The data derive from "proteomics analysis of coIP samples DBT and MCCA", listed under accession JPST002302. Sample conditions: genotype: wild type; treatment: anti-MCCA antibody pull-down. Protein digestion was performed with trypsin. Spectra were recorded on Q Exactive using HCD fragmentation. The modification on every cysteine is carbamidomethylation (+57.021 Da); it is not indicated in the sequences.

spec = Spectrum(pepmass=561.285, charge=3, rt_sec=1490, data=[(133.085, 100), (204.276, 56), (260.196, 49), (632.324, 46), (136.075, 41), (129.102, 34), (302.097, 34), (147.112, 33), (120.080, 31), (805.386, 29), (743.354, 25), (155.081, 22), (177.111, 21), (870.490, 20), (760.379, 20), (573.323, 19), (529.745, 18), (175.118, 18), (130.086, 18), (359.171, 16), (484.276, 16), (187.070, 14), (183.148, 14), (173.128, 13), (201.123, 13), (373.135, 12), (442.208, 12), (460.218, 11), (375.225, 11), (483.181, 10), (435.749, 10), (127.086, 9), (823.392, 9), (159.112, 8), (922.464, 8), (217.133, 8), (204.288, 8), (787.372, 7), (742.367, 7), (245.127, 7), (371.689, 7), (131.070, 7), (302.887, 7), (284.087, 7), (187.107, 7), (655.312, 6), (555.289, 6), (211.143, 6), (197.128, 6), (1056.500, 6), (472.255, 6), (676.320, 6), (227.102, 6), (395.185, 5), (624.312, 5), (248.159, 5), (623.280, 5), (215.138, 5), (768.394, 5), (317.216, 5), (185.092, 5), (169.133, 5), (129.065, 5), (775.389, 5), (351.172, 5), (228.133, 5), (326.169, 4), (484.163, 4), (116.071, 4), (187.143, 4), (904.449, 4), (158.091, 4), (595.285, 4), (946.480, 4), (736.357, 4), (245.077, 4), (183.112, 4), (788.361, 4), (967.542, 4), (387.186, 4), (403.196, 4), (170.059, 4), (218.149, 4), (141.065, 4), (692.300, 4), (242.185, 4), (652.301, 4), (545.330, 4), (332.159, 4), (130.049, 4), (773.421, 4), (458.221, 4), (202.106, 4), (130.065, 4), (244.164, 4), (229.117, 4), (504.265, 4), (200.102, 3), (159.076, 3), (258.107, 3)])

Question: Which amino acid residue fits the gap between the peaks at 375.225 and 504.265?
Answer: Gap: 129.040 | Match: glutamate (E) | Residue mass: 129.043

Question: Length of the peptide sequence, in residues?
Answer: 15 amino acid residues.

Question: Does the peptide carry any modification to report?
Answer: None to report.

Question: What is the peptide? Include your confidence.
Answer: LPFNTYSVQAGEDLK
P(correct): 99%

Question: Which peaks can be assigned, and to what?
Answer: 147.112 y1, 260.196 y2, 375.225 y3, 504.265 y4, 632.324 y6, 760.379 y7, 946.480 y9, 211.143 b2, 472.255 b4, 736.357 b6, 823.392 b7, 922.464 b8, 129.102 y1-18, 130.086 y1-17, 242.185 y2-18, 742.367 y7-18, 743.354 y7-17, 371.689 y7-18^2, 805.386 b7-18, 904.449 b8-18, 183.148 a2, 258.107 internal AGE, 284.087 internal GED-18, 302.097 internal GED, 359.171 internal PFN, 373.135 internal AGED, 460.218 internal PFNT, 623.280 internal PFNTY, 120.080 Imm-F, 136.075 Imm-Y

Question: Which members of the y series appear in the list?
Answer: y1, y2, y3, y4, y6, y7 and y9.